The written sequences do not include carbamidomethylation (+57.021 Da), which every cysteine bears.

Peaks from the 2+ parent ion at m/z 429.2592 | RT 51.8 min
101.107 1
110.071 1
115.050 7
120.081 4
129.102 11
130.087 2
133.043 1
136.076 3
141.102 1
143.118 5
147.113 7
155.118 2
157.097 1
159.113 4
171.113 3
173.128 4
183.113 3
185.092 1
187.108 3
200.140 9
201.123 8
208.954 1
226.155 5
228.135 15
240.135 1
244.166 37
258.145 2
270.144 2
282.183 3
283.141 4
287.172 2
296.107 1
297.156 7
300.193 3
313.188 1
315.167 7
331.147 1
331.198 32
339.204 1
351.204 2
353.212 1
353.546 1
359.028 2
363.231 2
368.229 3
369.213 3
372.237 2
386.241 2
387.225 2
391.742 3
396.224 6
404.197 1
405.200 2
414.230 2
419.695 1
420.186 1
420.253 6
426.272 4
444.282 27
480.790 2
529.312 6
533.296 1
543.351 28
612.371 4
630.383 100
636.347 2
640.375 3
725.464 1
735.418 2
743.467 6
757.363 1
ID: GGLSVISPK [almost certain, 99%]
PTMs: none; Monoisotopic mass: 856.5018 Da; Error: +2.4 ppm; Matched intensity: 86%; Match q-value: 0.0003; Residues whose order the peaks leave open: none
Peak labels: {"147.113": "y1", "244.166": "y2", "331.198": "y3", "444.282": "y4", "543.351": "y5", "630.383": "y6", "743.467": "y7", "372.237": "y7²⁺", "115.050": "b2", "228.135": "b3", "315.167": "b4", "129.102": "y1-H2O", "130.087": "y1-NH3", "226.155": "y2-H2O", "313.188": "y3-H2O", "426.272": "y4-H2O", "612.371": "y6-H2O", "725.464": "y7-H2O", "363.231": "y7-H2O²⁺", "391.742": "y8-H2O²⁺", "297.156": "b4-H2O", "396.224": "b5-H2O", "200.140": "a3", "287.172": "a4", "420.253": "precursor-H2O²⁺", "143.118": "GL-CO internal", "157.097": "SP-CO internal", "159.113": "SV-CO internal", "171.113": "GL internal", "173.128": "LS-CO internal", "183.113": "LS-H2O internal", "185.092": "SP internal", "187.108": "SV internal", "201.123": "LS internal", "240.135": "GLS-H2O internal", "258.145": "GLS internal", "282.183": "LSV-H2O internal", "300.193": "LSV internal", "387.225": "SVIS internal", "101.107": "K immonium"}

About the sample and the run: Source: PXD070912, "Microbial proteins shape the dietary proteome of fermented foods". Sample details: material: tempeh; extract: SDS lysate, S-Trap tryptic peptides. Proteolysis was carried out with trypsin. MS/MS on Orbitrap Exploris 480, fragmentation by HCD.